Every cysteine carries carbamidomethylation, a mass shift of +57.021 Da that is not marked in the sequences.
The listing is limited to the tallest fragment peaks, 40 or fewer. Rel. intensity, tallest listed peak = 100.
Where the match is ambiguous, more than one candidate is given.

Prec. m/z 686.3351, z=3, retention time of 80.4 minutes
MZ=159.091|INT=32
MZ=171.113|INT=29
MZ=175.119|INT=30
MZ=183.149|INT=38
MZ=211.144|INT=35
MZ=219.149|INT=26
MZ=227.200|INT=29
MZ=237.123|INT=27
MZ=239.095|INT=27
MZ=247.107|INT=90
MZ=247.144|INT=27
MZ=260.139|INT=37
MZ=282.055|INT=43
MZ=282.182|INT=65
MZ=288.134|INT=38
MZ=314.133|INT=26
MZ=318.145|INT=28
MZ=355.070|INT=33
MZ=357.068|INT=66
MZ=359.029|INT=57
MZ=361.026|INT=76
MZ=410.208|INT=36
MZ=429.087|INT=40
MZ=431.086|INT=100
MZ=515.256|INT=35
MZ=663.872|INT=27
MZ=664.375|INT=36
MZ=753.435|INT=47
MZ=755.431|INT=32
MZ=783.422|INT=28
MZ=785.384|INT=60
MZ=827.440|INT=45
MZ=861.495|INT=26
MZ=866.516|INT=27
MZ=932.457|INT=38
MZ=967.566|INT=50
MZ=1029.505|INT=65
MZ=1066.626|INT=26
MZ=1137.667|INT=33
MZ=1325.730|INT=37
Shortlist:
- VFYVWFDAPFGYVSMTK - 90%
Monoisotopic mass: 2055.9805 Da | Share of listed intensity explained: 19% | Organism: Drosophila melanogaster | Neutral mass: 2055.983 Da
Peak annotations:
MZ=159.091|INT=32 <Imm-W>
MZ=171.113|INT=29 <unassigned>
MZ=175.119|INT=30 <unassigned>
MZ=183.149|INT=38 <unassigned>
MZ=211.144|INT=35 <unassigned>
MZ=219.149|INT=26 <a2>
MZ=227.200|INT=29 <unassigned>
MZ=237.123|INT=27 <unassigned>
MZ=239.095|INT=27 <unassigned>
MZ=247.107|INT=90 <unassigned>
MZ=247.144|INT=27 <b2>
MZ=260.139|INT=37 <unassigned>
MZ=282.055|INT=43 <unassigned>
MZ=282.182|INT=65 <unassigned>
MZ=288.134|INT=38 <unassigned>
MZ=314.133|INT=26 <unassigned>
MZ=318.145|INT=28 <unassigned>
MZ=355.070|INT=33 <unassigned>
MZ=357.068|INT=66 <unassigned>
MZ=359.029|INT=57 <unassigned>
MZ=361.026|INT=76 <unassigned>
MZ=410.208|INT=36 <b3>
MZ=429.087|INT=40 <unassigned>
MZ=431.086|INT=100 <unassigned>
MZ=515.256|INT=35 <y9(2+)>
MZ=663.872|INT=27 <unassigned>
MZ=664.375|INT=36 <unassigned>
MZ=753.435|INT=47 <unassigned>
MZ=755.431|INT=32 <unassigned>
MZ=783.422|INT=28 <unassigned>
MZ=785.384|INT=60 <y7>
MZ=827.440|INT=45 <unassigned>
MZ=861.495|INT=26 <unassigned>
MZ=866.516|INT=27 <unassigned>
MZ=932.457|INT=38 <y8>
MZ=967.566|INT=50 <unassigned>
MZ=1029.505|INT=65 <y9>
MZ=1066.626|INT=26 <unassigned>
MZ=1137.667|INT=33 <unassigned>
MZ=1325.730|INT=37 <unassigned>
Likely co-fragmented peptide: YTAPLAIGMAVTLGHLGTIR, charge 3, m/z 685.72; its peaks: y1 175.12, y7 753.44, y8 866.52, y9 967.57, y11 1137.67, y13 1325.73

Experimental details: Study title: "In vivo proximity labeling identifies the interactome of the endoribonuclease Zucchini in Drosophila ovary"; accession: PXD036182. Species sampled: Drosophila melanogaster. Sample conditions: material: ovary; genotype: transgenic Zucchini-TurboID; treatment: bait: Zucchini-TurboID; extract: streptavidin-enriched biotinylated peptides. Proteolytic enzyme: trypsin. Precursors were fragmented using HCD; instrument: Orbitrap Eclipse.